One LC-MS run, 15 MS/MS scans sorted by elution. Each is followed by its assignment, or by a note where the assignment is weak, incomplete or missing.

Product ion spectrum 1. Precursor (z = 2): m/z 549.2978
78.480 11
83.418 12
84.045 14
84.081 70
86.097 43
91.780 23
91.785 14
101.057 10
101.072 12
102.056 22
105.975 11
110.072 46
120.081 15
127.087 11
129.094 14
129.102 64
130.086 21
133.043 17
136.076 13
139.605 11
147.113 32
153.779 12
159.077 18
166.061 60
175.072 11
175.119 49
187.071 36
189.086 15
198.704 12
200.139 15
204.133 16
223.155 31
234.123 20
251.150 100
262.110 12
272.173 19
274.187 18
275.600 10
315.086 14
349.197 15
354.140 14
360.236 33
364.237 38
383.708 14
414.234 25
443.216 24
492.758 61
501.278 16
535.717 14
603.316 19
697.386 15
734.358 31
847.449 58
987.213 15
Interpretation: IHLMQN[Deamidated]GKR 0.95
Fragment matches:
mz,ion
84.045,immonium Q-NH3
84.081,immonium K-NH3
86.097,immonium L/I
101.072,immonium Q
110.072,immonium H
175.119,y1
223.155,a2
251.150,b2
360.236,y3
364.237,b3
492.758,y8^2
603.316,y5
734.358,y6
847.449,y7

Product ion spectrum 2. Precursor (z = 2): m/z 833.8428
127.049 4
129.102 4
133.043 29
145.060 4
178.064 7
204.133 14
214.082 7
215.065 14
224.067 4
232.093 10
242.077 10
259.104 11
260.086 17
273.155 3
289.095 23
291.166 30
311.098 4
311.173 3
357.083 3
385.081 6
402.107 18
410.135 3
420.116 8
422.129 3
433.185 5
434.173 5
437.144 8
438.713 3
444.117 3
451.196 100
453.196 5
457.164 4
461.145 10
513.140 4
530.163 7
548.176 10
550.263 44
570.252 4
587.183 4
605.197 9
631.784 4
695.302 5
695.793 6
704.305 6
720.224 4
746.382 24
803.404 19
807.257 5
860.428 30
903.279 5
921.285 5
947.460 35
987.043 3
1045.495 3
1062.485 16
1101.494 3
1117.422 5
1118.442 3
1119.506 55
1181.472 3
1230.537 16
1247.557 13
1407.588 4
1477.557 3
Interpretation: [Carbamidomethyl]-DSC[Carbamidomethyl]QGDSGGPVVC[Carbamidomethyl]SGK 0.50; or D[Carbamidomethyl]SC[Carbamidomethyl]QGDSGGPVVC[Carbamidomethyl]SGK 0.15; or none of these 0.35
Localization is not certain.
Fragment matches, assuming the first:
mz,ion
129.102,y1-H2O
133.043,immonium C(cam)
145.060,a1
204.133,y2
232.093,a2
242.077,b2-H2O
260.086,b2
273.155,y3-H2O
289.095,internal-C[Carbamidomethyl]Q
291.166,y3
311.173,internal-GGPV
402.107,b3-H2O
420.116,b3
433.185,y4-H2O
434.173,y4-NH3
451.196,y4
461.145,internal-C[Carbamidomethyl]QGD
530.163,b4-H2O
548.176,b4
550.263,y5
587.183,b5-H2O
605.197,b5
695.302,y14-H2O^2
695.793,y14-NH3^2
704.305,y14^2
720.224,b6
746.382,y7
803.404,y8
807.257,b7
860.428,y9
903.279,b9-H2O
947.460,y10
1062.485,y11
1101.494,y12-H2O
1117.422,b11
1119.506,y12
1230.537,y13-NH3
1247.557,y13
1407.588,y14

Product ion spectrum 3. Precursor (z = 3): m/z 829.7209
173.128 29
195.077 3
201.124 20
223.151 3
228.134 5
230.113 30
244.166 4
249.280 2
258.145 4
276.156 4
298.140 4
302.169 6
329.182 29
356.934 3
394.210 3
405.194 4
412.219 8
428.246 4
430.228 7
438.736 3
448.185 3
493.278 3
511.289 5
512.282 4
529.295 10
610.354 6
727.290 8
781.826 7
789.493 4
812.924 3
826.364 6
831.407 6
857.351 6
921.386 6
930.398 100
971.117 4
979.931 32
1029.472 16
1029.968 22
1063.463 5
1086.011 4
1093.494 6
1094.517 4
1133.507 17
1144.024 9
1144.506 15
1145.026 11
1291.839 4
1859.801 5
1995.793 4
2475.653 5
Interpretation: TVTQVVPAEGQEN[Deamidated]GQREEEEEK 0.90
Fragment matches:
mz,ion
173.128,a2
201.124,b2
228.134,internal-QV
230.113,internal-TQ
258.145,y2-H2O
276.156,y2
298.140,internal-PAE
302.169,b3
329.182,internal-VTQ
405.194,y3
412.219,b4-H2O
430.228,b4
511.289,b5-H2O
529.295,b5
610.354,b6-H2O
781.826,y13^2
921.386,y16-H2O^2
930.398,y16^2
979.931,y17^2
1029.472,y18^2
1029.968,y18^2 M+1
1093.494,y19^2
1133.507,y9
1144.024,y20^2
1859.801,y16

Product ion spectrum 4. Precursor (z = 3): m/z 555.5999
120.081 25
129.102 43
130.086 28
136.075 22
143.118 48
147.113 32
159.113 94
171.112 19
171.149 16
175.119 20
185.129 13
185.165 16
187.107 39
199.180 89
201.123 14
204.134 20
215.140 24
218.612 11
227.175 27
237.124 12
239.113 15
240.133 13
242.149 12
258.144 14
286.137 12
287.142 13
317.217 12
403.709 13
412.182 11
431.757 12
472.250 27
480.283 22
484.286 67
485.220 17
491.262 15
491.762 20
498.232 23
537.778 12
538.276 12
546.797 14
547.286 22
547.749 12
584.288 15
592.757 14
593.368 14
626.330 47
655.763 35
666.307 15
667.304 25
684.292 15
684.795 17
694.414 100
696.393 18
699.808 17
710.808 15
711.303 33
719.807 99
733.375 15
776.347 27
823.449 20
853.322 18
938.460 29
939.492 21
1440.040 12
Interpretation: LIASVADDEAAVPNNK, carrying a potassium ion in place of a proton (+37.956 Da) at an undetermined site 0.40; or THM[Oxidation]VVSNTLEDFQK 0.10; or none of these 0.50
More than one peptide fits the precursor and some of the fragments.
Fragment matches, assuming the first:
mz,ion
129.102,y1-H2O
130.086,y1-NH3
147.113,y1
199.180,a2
227.175,b2
240.133,internal-ASV-H2O
242.149,internal-AAV
258.144,internal-ASV
472.250,y4
684.292,y13^2
684.795,y13^2 M+1
710.808,y14-H2O^2
711.303,y14-NH3^2
719.807,y14^2
776.347,y15^2

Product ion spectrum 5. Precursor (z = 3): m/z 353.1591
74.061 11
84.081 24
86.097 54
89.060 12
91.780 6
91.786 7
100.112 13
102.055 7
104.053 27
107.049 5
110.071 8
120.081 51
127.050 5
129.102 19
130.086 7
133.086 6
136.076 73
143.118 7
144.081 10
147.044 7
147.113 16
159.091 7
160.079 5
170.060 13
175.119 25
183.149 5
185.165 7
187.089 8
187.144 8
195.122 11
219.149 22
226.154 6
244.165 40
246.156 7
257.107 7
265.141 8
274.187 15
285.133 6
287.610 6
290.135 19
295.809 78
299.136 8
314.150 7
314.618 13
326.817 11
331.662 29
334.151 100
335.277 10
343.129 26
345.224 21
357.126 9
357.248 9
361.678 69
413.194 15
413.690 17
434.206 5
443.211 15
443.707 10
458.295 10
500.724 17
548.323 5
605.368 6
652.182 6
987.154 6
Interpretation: GDYPLEAVR, carrying a calcium ion in place of two protons (+37.947 Da) at an undetermined site 0.90
Fragment matches:
mz,ion
86.097,immonium L/I
136.076,immonium Y
175.119,y1
274.187,y2
295.809,y7^3
334.151,y8^3
345.224,y3
361.678,y6^2
434.206,y7-H2O^2
443.211,y7^2
500.724,y8^2

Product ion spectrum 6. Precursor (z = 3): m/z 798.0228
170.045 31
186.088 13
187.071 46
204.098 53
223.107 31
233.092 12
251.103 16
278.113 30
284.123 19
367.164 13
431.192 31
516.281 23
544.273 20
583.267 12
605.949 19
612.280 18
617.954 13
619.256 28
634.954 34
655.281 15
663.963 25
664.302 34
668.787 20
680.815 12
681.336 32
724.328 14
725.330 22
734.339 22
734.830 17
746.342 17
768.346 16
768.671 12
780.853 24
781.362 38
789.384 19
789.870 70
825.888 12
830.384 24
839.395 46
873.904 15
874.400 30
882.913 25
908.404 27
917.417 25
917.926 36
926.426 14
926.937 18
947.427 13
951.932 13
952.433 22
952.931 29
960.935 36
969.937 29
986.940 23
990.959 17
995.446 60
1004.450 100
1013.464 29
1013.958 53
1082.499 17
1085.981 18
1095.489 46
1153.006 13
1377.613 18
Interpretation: PGEFIHTNWTGHGGSVSSSSYNA 0.99
Fragment matches:
mz,ion
186.088,y2-H2O
187.071,y2-NH3
204.098,y2
223.107,internal-SY-CO
233.092,internal-SY-H2O
251.103,internal-SY
278.113,internal-YN
284.123,b3
367.164,y3
431.192,b4
516.281,a5
544.273,b5
583.267,b10-H2O^2
612.280,b11-NH3^2
680.815,b12-NH3^2
681.336,b6
746.342,b14^2
780.853,b15-H2O^2
789.870,b15^2
830.384,b16-H2O^2
839.395,b16^2
873.904,b17-H2O^2
874.400,b17-NH3^2
882.913,b17^2
917.417,b18-H2O^2
917.926,b18-NH3^2
926.426,b18^2
960.935,b19-H2O^2
969.937,b19^2
1004.450,b20-H2O^2
1013.464,b20^2
1013.958,b20^2 M+1
1082.499,b9
1085.981,b21-H2O^2
1377.613,b12

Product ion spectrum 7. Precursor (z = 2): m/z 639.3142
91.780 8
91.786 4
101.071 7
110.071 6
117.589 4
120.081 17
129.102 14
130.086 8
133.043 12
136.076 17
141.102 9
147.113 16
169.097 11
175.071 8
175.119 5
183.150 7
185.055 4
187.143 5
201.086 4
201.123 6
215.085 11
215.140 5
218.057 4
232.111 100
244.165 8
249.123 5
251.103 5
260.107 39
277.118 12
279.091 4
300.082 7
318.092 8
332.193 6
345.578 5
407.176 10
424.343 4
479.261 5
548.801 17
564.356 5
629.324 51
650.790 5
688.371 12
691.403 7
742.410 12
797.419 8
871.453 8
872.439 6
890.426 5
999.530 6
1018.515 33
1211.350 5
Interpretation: C[Carbamidomethyl]VFELPAENAK 0.99
Fragment matches:
mz,ion
120.081,immonium F
129.102,y1-H2O
130.086,y1-NH3
133.043,a1
141.102,internal-PA-CO
147.113,y1
169.097,internal-PA
201.086,internal-AE
201.123,y2-NH3
232.111,a2
249.123,internal-FE-CO
260.107,b2
277.118,internal-FE
332.193,y3
407.176,b3
629.324,y6
742.410,y7
871.453,y8
1018.515,y9

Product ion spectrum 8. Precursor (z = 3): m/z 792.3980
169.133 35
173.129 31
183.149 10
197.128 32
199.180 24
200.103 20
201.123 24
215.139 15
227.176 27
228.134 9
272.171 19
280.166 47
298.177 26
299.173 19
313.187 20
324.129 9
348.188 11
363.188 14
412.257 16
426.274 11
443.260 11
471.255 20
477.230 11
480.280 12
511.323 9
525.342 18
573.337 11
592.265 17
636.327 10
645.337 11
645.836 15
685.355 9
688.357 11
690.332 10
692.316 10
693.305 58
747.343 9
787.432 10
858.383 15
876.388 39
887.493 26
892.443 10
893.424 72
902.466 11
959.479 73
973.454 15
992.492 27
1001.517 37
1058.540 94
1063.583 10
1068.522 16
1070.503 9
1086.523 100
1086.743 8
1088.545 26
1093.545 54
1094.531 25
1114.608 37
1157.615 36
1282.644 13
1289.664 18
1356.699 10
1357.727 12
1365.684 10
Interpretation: EIYFHGEPIPVTVTVTN[Deamidated]NTDK 0.85; or EIYFHGEPIPVTVTVTNN[Deamidated]TDK 0.10
Localization is not certain.
Fragment matches, assuming the first:
mz,ion
215.139,a2
280.166,internal-PVT-H2O
298.177,internal-PVT
324.129,internal-HGE
363.188,y3
477.230,y4
592.265,y5
636.327,y12-H2O^2
645.337,y12^2
645.836,y12^2 M+1
690.332,b5
693.305,y6
747.343,b6
858.383,b7-H2O
876.388,b7
893.424,y8
973.454,b8
992.492,y9
1058.540,a9
1068.522,b9-H2O
1086.523,b9
1093.545,y10
1282.644,b11
1289.664,y12
1365.684,b12-H2O

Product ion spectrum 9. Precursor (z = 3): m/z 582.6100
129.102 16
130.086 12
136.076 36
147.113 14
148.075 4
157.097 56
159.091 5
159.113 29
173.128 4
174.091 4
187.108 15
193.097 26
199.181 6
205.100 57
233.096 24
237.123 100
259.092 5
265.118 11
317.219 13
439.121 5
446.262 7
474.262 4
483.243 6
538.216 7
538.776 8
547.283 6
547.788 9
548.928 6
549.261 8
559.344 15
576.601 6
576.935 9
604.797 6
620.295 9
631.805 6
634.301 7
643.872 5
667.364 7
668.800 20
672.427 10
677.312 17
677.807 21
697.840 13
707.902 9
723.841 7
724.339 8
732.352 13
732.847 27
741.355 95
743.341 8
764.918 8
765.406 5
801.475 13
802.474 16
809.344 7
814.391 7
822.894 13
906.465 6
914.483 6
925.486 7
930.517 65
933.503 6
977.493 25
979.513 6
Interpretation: none found

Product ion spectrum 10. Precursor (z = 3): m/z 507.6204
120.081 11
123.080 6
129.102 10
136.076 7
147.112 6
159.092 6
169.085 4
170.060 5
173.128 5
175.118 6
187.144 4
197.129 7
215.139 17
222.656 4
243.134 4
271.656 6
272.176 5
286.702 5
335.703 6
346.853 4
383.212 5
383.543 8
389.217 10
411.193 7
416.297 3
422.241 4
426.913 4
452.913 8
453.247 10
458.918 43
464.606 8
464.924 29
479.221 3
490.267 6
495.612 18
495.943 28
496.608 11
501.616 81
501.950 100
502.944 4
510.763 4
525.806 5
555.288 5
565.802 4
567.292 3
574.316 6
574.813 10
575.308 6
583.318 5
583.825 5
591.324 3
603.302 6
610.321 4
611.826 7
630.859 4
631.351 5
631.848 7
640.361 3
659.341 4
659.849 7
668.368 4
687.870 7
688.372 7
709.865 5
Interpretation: EIIDLVLDRIRK with a calcium ion in place of two protons (+37.947 Da) (unlocalised) 0.35; or none of these 0.65
Fragment matches:
mz,ion
129.102,y1-H2O
147.112,y1
215.139,a2
243.134,b2
286.702,y4^2
389.217,y9^3
416.297,y3
426.913,y10^3
464.606,y11^3
501.616,p-H2O^3
501.950,p-H2O^3 M+1
525.806,y8^2
574.316,y9-H2O^2
583.318,y9^2
583.825,y9^2 M+1
630.859,y10-H2O^2
631.351,y10-NH3^2
631.848,y10-NH3^2 M+1
687.870,b11^2
688.372,b11^2 M+1

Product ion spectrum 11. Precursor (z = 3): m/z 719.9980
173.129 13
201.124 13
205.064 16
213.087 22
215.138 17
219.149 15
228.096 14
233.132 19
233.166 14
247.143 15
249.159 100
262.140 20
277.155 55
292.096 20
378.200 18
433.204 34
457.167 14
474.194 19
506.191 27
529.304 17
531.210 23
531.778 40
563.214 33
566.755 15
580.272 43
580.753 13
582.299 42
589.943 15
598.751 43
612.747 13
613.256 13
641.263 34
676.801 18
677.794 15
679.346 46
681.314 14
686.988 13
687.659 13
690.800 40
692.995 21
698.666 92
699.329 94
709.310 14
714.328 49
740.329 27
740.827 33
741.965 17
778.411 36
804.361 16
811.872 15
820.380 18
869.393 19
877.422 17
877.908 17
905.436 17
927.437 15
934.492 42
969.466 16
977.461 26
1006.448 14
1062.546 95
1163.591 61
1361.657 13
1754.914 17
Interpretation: GM[Oxidation]SLNLEPDNVGVVVFGNDK + a calcium ion in place of two protons (+37.947 Da) (site open) 0.90
Fragment matches:
mz,ion
205.064,b2
228.096,b3-CH4SO
262.140,y2
292.096,b3
433.204,y4
580.272,y5
679.346,y6
690.800,y13-NH3^2
698.666,p-CH4SO^3
699.329,y13^2
714.328,p-NH3^3
778.411,y7
811.872,y15-NH3^2
820.380,y15^2
877.422,y16^2
934.492,y9
977.461,y18^2

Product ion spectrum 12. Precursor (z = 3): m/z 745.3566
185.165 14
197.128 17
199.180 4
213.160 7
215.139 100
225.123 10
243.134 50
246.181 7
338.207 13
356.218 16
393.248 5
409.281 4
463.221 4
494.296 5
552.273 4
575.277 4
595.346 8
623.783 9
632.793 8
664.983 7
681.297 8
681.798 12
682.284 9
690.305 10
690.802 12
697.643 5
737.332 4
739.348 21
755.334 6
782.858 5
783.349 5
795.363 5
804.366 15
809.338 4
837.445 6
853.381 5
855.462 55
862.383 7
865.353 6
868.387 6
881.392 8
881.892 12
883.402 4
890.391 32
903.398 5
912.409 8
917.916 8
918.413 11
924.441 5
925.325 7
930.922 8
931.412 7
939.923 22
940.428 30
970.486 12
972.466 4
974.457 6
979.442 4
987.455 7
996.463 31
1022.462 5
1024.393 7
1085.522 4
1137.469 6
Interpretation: EILVGDVGQTVDDPYTTFVK + a calcium ion in place of two protons (+37.947 Da) (site open) 0.90
Fragment matches:
mz,ion
185.165,internal-LV-CO
197.128,y3^2
213.160,internal-LV
215.139,a2
225.123,b2-H2O
243.134,b2
246.181,y2
338.207,b3-H2O
356.218,b3
393.248,y3
463.221,internal-PYTT
494.296,y4
595.346,y5
739.348,p-H2O^3
837.445,y7-H2O
855.462,y7
881.392,y16-H2O^2
881.892,y16-H2O^2 M+1
890.391,y16^2
930.922,y17-H2O^2
931.412,b9-H2O
939.923,y17^2
940.428,y17^2 M+1
970.486,y8
987.455,y18-H2O^2
996.463,y18^2
1085.522,y9

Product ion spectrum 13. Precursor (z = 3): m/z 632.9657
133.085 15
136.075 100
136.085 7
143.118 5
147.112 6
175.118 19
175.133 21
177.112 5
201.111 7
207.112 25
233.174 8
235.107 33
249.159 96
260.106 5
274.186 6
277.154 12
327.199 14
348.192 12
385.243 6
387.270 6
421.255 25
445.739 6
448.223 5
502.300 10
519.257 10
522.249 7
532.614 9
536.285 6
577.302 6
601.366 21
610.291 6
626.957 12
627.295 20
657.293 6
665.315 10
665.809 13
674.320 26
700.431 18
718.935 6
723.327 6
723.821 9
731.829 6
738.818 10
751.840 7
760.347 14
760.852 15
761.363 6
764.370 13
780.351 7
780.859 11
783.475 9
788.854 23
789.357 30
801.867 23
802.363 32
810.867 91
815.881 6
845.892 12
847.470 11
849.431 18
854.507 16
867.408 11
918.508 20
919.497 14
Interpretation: YITGDQLGALYQDFVR and a calcium ion in place of two protons (+37.947 Da), position not fixed by the fragments 0.90
Fragment matches:
mz,ion
136.075,immonium Y
175.118,y1
249.159,a2
274.186,y2
277.154,b2
348.192,internal-ALY
421.255,y3
610.291,y10^2
626.957,p-H2O^3
627.295,p-H2O^3 M+1
665.315,y11-H2O^2
665.809,y11-NH3^2
674.320,y11^2
723.327,y12-NH3^2
731.829,y12^2
760.347,y13^2
760.852,y13^2 M+1
801.867,y14-H2O^2
802.363,y14-H2O^2 M+1
810.867,y14^2
867.408,y15^2

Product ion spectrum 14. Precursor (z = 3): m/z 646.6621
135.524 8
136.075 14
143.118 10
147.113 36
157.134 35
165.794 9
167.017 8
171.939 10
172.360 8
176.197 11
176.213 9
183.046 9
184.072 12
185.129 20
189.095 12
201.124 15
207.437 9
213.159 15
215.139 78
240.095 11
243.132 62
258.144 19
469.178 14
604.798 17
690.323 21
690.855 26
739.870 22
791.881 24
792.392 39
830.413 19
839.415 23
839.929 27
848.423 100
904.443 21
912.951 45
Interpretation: LELSDNIISGGLEVLAEK with a calcium ion in place of two protons (+37.947 Da); the site is not settled 0.40; or none of these 0.60
Fragment matches:
mz,ion
147.113,y1
157.134,internal-LA-CO
185.129,internal-LA
201.124,internal-LS
213.159,internal-VL
215.139,a2
243.132,b2
258.144,y2-H2O
690.855,y13^2
791.881,y15^2
839.415,y7
848.423,y16^2
912.951,y17^2

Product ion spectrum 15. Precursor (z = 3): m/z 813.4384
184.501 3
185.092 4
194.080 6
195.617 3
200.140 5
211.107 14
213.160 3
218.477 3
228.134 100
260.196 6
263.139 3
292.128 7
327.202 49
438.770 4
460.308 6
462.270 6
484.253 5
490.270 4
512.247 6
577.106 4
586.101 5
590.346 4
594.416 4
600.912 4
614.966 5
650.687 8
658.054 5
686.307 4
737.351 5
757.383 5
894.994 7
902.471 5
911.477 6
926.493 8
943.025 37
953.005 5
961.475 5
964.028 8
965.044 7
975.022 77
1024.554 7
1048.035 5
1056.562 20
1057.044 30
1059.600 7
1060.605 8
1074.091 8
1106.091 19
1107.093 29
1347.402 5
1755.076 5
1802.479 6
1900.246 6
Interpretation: VQVYPPVGAM[Oxidation]SVLTQLQESLLK with a sodium ion in place of a proton (+21.982 Da); the site is not settled 0.35; or VQVYPP[Oxidation]VGAMSVLTQLQESLLK plus a sodium ion in place of a proton (+21.982 Da), site not determined 0.05; or none of these 0.60
Localization is not certain.
Fragment matches, assuming the first:
mz,ion
200.140,a2
211.107,b2-NH3
213.160,internal-VL
228.134,b2
260.196,y2
263.139,internal-VY
327.202,b3
460.308,y4
462.270,a4
490.270,b4
926.493,y17^2
943.025,y18-CH4SO^2
975.022,y18^2
1024.554,y19-CH4SO^2
1048.035,y19-NH3^2
1056.562,y19^2
1074.091,y20-CH4SO^2
1106.091,y20^2

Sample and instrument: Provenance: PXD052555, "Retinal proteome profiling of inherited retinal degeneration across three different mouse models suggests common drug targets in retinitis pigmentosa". organism=Mus musculus. Retinal proteomes of inherited retinal degeneration mouse models were compared with age- and sex-matched wild-type mice to find shared disease pathways and possible drug targets in retinitis pigmentosa. This set holds the rd10 cohort reared in darkness to postnatal day 28, then moved to cyclic light and sampled at postnatal day 38, with 6 rd10 and 6 wild-type retinas analysed by data-dependent acquisition. Frozen retinas ground in liquid nitrogen, lysed in SDC buffer, reduced with TCEP, alkylated with chloroacetamide, digested with Lys-C and trypsin, desalted on C18; label-free DDA LC-MS/MS on Q Exactive, MaxQuant/MaxLFQ quantification. Sample details: material: retina; genotype: wild type; health: healthy; time: postnatal day 38; setting: dark rearing to postnatal day 28, then cyclic light rearing for 9 days; sex: female. Digestion of the proteins employed trypsin. The measurements used Q Exactive as the mass spectrometer and HCD for fragmentation.